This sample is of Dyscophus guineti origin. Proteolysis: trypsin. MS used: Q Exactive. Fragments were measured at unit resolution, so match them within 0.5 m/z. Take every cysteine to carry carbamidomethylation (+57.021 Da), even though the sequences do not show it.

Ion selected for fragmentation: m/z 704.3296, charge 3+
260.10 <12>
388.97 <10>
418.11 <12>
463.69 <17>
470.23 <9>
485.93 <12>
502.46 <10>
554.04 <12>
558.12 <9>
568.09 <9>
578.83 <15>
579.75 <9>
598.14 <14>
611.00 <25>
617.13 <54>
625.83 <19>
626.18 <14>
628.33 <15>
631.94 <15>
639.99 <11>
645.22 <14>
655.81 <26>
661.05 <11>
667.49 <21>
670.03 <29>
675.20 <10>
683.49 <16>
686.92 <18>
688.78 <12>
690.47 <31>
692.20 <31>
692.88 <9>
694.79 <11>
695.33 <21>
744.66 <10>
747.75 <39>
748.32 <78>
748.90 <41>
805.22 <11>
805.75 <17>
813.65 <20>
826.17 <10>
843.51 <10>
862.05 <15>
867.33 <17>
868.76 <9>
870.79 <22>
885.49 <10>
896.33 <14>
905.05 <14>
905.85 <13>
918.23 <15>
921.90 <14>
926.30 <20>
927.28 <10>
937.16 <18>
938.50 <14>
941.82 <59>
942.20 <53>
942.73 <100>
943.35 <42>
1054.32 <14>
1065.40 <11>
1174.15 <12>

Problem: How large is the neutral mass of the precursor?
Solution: That works out to 2109.967 Da: (m/z − 1.00728) × 3.

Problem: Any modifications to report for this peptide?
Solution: No reportable modification.

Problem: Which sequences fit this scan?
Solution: DLPCMPFGAGQCFQLEIK
ID confidence: high
Runners-up: none in contention

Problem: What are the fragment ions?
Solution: 260.10 y2, 502.46 y4, 617.13 b5, 625.83 y11 2+, 690.47 y12-H2O 2+, 748.32 y13 2+, 813.65 y14 2+, 862.05 b15 2+, 926.30 b16 2+, 941.82 y16 2+, 1065.40 y8

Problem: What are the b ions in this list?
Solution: b5, b15 and b16.

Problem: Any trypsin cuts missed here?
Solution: None.